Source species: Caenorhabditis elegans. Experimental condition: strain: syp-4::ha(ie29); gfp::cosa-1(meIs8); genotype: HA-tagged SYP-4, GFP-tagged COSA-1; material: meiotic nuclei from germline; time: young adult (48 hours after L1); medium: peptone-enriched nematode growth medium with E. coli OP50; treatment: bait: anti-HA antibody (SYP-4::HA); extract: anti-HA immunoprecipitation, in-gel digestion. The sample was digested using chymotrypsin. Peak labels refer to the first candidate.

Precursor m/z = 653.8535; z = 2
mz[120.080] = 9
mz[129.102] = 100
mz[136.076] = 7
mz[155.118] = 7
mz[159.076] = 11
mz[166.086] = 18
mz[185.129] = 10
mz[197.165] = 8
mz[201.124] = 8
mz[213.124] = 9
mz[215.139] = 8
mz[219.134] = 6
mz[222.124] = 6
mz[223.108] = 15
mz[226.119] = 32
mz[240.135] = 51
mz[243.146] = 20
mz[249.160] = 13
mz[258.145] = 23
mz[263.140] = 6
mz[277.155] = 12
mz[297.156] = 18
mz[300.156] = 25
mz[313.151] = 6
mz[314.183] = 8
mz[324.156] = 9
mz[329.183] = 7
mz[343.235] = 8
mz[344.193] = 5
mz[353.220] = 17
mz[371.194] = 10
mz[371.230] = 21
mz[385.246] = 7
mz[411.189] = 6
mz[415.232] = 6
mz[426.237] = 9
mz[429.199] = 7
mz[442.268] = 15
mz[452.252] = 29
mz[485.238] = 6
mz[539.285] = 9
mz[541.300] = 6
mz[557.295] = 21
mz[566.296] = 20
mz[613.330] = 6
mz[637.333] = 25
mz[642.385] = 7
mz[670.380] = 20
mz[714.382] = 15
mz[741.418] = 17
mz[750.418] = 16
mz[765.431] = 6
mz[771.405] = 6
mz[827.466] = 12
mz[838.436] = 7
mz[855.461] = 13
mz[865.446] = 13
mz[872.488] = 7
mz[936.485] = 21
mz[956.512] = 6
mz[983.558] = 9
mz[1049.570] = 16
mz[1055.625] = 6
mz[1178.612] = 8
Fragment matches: 166.086 = y1 +F | 223.108 = y2 +G | 324.156 = y3 +T | 452.252 = y4 +K | 566.296 = y5 +N | 637.333 = y6 +A | 750.418 = y7 +I | 865.446 = y8 +D | 936.485 = y9 +A | 1049.570 = y10 +I | 1178.612 = y11 +E | 258.145 = b2 +KE | 371.230 = b3 +I | 442.268 = b4 +A | 557.295 = b5 +D | 670.380 = b6 +I | 741.418 = b7 +A | 855.461 = b8 +N | 983.558 = b9 +K | 240.135 = b2-H2O | 353.220 = b3-H2O | 539.285 = b5-H2O | 838.436 = b8-NH3 | 343.235 = a3 | 642.385 = a6 | 827.466 = a8 | 159.076 = int TG | 185.129 = int IA | 243.146 = int NK | 300.156 = int IAD | 314.183 = int ANK | 344.193 = int NKT | 371.194 = int ADIA | 415.232 = int ANKT | 429.199 = int EIAD | 120.080 = immonium F
Sequence: KEIADIANKTGF
ID confidence: 0.99
Other contenders: none found
Modified residues: none; Molecular formula: C58H95N15O19; Calculated mass: 1305.6929 Da; Intensity explained: 62%; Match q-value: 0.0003; Source protein: Phosphoethanolamine N-methyltransferase 2 (pmt-2, Q22993); Observed mass: 1305.692 Da